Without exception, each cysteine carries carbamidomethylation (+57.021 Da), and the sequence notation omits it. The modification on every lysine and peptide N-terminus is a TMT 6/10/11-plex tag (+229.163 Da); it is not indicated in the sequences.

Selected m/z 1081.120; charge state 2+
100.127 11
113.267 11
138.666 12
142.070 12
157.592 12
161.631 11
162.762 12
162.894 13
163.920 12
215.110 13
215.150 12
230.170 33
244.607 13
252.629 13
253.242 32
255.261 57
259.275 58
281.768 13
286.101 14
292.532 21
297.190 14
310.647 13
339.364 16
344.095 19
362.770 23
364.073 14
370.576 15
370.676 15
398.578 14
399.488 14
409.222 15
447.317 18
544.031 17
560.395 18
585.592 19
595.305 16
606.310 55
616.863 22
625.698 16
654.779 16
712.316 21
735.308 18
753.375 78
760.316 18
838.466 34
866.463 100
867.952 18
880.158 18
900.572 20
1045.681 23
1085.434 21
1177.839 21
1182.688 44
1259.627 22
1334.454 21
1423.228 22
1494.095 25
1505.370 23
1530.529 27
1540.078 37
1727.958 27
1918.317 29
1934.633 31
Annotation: 866.463 b5, 753.375 b4, 606.310 b3, 1182.688 y9, 838.466 a5, 230.170 intact tag, 447.317 y2, 560.395 y3
Plausible peptides:
- NFDFLIPDAPELIAK: 0.90
PTMs: only the fixed ones
Calculated monoisotopic mass: 2160.2236 Da
Intensity explained: 26%
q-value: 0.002
Protein match: Coatomer subunit beta (MGAL_10B014351, A0A8B6F1F4)
Protein positions: 186-200
Precursor neutral mass: 2160.225 Da

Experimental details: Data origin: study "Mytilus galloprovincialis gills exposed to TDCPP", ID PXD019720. The sample is from Mytilus galloprovincialis. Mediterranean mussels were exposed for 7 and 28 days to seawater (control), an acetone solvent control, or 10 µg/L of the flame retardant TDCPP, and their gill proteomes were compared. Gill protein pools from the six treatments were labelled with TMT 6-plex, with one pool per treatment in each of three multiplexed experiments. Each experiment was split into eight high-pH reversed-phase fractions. Experimental condition: run type: fraction series; material: gills; mixed conditions: control, solvent control (acetone) and TDCPP 10 µg/L at 7 and 28 days; extract: high pH reversed-phase peptide fraction; fraction: fraction 6. The digesting enzyme was trypsin. Instrument = LTQ Orbitrap Elite.